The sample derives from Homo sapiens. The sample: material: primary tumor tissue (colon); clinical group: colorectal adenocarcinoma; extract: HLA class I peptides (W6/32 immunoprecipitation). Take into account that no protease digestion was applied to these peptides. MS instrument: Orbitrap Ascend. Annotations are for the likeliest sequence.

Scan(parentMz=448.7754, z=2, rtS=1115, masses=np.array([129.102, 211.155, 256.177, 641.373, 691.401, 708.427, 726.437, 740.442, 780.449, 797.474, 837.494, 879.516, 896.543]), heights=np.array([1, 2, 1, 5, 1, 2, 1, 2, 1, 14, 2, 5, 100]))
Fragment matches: -
Best candidate: no confident match